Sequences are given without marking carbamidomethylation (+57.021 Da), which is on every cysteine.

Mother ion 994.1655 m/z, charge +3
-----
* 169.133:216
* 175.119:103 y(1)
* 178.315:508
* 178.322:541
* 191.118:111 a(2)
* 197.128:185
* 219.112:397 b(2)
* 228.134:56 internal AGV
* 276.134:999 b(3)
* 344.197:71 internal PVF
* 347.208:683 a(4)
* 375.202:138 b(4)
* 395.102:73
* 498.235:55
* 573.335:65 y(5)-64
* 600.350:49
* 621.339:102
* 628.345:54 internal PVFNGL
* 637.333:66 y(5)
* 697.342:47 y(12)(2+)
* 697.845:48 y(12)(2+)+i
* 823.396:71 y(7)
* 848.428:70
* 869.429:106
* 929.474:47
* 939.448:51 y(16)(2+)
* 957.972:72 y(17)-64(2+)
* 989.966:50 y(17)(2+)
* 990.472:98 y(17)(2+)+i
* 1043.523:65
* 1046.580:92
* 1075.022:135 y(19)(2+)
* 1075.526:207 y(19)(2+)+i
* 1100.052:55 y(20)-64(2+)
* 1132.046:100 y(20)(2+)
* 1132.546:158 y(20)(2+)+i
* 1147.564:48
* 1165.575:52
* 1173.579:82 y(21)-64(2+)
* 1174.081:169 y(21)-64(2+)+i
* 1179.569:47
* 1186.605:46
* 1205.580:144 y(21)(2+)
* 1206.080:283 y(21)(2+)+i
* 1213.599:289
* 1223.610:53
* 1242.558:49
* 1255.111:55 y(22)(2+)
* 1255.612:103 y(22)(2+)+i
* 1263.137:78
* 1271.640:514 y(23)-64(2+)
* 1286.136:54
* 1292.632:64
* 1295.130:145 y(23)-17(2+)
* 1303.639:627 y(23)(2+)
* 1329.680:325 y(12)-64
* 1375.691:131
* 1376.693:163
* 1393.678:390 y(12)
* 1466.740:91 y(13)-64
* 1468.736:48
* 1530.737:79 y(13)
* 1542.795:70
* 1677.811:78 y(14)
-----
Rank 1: FAGVPVFNGLTAEFHPTQMIADTLTM(+15.99)R
Estimated confidence: strong, 85%
Also possible: FAGVPVFNGLTAEFHPTQM(+15.99)IADTLTMR (very weak, 10%)
Mods: oxidation on M26
Precursor error: +4.2 ppm
Intensity explained: 68%
Measured neutral mass: 2979.475 Da
Order not fixed by the main ion series: F1-A2, G9-L10, A12-E13, P16-I20, A21-D22, T23-M26

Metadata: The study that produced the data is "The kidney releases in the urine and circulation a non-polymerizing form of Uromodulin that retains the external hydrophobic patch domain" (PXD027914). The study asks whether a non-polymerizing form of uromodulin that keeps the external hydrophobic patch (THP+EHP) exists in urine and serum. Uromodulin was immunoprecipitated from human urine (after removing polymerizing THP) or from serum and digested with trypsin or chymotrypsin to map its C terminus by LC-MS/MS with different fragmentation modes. Digestion enzyme: trypsin. The fragmentation method was HCD.